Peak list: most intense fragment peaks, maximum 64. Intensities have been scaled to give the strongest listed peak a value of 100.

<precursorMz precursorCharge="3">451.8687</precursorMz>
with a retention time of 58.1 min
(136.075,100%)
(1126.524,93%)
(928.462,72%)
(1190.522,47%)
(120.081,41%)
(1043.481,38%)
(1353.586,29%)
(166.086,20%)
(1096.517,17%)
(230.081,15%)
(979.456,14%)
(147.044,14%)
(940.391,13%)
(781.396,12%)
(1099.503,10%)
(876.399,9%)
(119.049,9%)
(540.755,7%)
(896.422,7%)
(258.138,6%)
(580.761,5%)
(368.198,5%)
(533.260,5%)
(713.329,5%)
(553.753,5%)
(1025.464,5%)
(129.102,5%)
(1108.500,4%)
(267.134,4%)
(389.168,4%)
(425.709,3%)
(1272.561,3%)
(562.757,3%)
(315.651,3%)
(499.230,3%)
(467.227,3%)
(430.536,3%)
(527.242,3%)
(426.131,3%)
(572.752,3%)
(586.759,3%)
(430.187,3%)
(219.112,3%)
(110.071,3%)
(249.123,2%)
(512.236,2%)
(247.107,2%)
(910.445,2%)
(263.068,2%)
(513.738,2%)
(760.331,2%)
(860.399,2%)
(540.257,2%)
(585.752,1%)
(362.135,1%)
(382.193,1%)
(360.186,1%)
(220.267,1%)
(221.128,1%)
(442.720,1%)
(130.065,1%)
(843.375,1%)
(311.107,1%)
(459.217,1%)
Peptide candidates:
1. YM(+15.99)DSRRDFTF: 99%
Modifications: oxidation on M2
Intensity explained: 70%
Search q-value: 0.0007
Source protein: Lysosomal alpha-glucosidase (GAA, P10253)
Protein positions: 407-416
Measured neutral mass: 1352.584 Da
Order not shown by the fragments: S4-D7
Assigned peaks:
| m/z | ion |
|---|---|
| 136.08 | immonium Y |
| 1126.52 | y9-CH4SO |
| 928.46 | y7 |
| 1190.52 | y9 |
| 120.08 | immonium F |
| 1043.48 | y8 |
| 1353.59 | precursor |
| 166.09 | y1 |
| 940.39 | b7 |
| 876.40 | b7-CH4SO |
| 267.13 | y2 |
| 430.54 | precursor-CH4SO+++ |
| 426.13 | b3 |
| 586.76 | y9-H2O++ |
| 249.12 | y2-H2O |
| 247.11 | b2-CH4SO |
| 910.45 | y7-H2O |
| 263.07 | int M(+15.99)D |
| 513.74 | y8-NH3++ |
| 585.75 | b9-H2O++ |
| 362.14 | b3-CH4SO |
| 311.11 | b2 |

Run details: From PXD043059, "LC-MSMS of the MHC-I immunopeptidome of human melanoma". The sample was taken from Homo sapiens. The sample: extract: MHC class I immunoprecipitated peptides. Sample preparation did not include digestion with a protease. Run on orbitrap.